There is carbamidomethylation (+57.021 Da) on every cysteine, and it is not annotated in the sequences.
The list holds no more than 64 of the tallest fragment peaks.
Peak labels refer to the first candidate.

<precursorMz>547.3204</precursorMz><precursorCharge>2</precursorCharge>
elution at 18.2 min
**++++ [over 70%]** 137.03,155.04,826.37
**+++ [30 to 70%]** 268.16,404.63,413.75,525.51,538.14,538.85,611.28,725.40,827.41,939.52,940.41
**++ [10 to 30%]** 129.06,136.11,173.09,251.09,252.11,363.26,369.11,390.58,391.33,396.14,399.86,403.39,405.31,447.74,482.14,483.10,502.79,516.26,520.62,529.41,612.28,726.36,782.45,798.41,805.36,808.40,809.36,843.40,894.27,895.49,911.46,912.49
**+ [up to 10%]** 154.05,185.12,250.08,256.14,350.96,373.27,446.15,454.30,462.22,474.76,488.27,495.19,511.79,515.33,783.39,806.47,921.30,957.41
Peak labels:
155.04,y1
483.10,y4
725.40,y6
482.14,b4
611.28,b5
939.52,b8
137.03,y1-H2O
454.30,a4
250.08,b2-H2O or y2-H2O
251.09,b2-NH3 or y2-NH3
268.16,y2 or b2
363.26,y6++ or b6++
369.11,y3 or b3
413.75,y7++ or b7++
808.40,b7-H2O or y7-H2O
826.37,y7 or b7
538.14,prec-H2O++
726.36,y6 isotope
Candidate: TR[+10.0083]TLENTLK[+8.0142]
Match confidence: 99%
Also possible: none close
Chemical formula: C33[13C]12H82N8[15N]6O16
Theoretical neutral mass: 1092.6258 Da
Error: +0.4 ppm
Explained intensity: 49%
Bond coverage: 4 of 8
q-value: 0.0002
Protein: Small ribosomal subunit protein uS5 (RPS2, P25443)
Location: 204-212
Organism: Saccharomyces cerevisiae
Order not shown by the fragments: T1-T3, N6-L8

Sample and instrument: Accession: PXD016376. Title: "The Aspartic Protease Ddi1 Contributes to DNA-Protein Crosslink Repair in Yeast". Origin (species): Saccharomyces cerevisiae. The study asks whether the conserved aspartic protease Ddi1 helps repair DNA-protein crosslinks in budding yeast. Chromatin from yeast lacking WSS1 and DDI1, complemented with either wild-type DDI1 or the protease-dead ddi1-D220A and treated with hydroxyurea, was compared by SILAC proteomics. Sample conditions: material: chromatin fraction. The protease used was trypsin. Tandem mass spectra were obtained on Orbitrap Fusion by means of HCD fragmentation. Low-resolution MS/MS; allow 0.5 m/z on fragment masses.